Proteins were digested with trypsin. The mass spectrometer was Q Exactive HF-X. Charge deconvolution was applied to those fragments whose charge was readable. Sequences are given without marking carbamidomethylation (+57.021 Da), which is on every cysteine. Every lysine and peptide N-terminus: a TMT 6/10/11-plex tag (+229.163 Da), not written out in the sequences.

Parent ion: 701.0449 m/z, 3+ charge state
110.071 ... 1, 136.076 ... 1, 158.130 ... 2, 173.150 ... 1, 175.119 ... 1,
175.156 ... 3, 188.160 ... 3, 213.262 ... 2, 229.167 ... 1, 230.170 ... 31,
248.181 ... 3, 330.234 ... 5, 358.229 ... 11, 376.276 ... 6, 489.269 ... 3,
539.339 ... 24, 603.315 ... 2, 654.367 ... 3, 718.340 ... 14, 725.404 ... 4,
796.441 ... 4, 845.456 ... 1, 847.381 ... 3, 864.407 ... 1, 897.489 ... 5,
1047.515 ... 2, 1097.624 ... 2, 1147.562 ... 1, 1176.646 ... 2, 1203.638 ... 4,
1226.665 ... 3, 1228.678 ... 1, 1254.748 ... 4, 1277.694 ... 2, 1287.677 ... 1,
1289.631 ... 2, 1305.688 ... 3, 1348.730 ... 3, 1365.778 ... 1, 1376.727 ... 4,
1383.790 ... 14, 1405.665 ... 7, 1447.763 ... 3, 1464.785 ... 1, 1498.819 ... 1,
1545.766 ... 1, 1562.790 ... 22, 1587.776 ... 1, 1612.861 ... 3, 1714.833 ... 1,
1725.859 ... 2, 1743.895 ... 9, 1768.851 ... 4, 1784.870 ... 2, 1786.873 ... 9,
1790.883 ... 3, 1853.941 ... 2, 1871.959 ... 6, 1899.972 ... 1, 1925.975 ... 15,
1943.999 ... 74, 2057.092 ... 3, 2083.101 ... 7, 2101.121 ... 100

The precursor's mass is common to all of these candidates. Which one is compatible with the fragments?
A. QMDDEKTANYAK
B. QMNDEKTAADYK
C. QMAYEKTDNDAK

The answer is B. Matched fragment ions of the b and y series: 7 for A, 21 for B and 6 for C.

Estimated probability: 0.99
Peak annotations: 376.276 y1; 539.339 y2; 654.367 y3; 725.404 y4; 796.441 y5; 897.489 y6; 1254.748 y7; 1383.790 y8; 1498.819 y9; 1612.861 y10; 1743.895 y11; 358.229 b1; 489.269 b2; 603.315 b3; 718.340 b4; 847.381 b5; 1305.688 b7; 1376.727 b8; 1447.763 b9; 1562.790 b10; 1725.859 b11; 1365.778 y8-H2O; 1287.677 b7-H2O; 1545.766 b10-NH3; 330.234 a1; 1277.694 a7; 1348.730 a8; 2101.121 p; 136.076 Imm-Y; 230.170 whole tag